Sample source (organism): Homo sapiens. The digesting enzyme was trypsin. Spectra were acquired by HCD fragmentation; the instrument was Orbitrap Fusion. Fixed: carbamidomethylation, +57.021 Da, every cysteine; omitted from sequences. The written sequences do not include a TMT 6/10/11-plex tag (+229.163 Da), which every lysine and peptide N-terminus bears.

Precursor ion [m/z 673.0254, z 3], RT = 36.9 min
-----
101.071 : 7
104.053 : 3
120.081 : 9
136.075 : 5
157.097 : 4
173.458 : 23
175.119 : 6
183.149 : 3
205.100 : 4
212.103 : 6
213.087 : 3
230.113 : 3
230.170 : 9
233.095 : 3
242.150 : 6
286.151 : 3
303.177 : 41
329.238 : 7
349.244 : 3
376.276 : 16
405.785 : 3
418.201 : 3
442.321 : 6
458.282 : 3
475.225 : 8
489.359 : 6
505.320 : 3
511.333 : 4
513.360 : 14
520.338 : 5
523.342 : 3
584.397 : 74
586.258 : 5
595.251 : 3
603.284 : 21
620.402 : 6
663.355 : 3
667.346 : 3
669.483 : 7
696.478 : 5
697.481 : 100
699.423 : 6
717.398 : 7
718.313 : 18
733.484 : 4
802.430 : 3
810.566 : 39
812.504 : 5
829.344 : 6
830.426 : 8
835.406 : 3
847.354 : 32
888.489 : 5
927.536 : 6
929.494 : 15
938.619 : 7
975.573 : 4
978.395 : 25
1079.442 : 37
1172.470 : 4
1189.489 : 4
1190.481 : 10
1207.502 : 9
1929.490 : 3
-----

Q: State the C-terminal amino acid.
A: R, arginine.

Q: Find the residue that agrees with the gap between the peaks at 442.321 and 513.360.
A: Delta = 71.039; match: alanine (A) (residue mass 71.037).

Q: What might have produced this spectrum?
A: {"VIAALLQTMEDQGN(+0.98)QR": 0.99}

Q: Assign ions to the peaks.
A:
imm. Q	101.071
imm. M	104.053
y1	175.119
internal-TM-CO	205.100
internal-QT-H2O	212.103
internal-QT	230.113
whole tag	230.170
internal-TM	233.095
internal-LQ	242.150
y2-NH3	286.151
y2	303.177
b1	329.238
y3	418.201
b2	442.321
y4	475.225
b3	513.360
b4	584.397
y5-NH3	586.258
y10-H2O 2+	595.251
y5	603.284
precursor-NH3 3+	667.346
a5	669.483
b5	697.481
y6	718.313
b6	810.566
y7-H2O	829.344
y7	847.354
b7	938.619
y8	978.395
y9	1079.442
y10-H2O	1189.489
y10-NH3	1190.481
y10	1207.502

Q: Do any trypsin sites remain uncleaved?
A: No missed cleavages.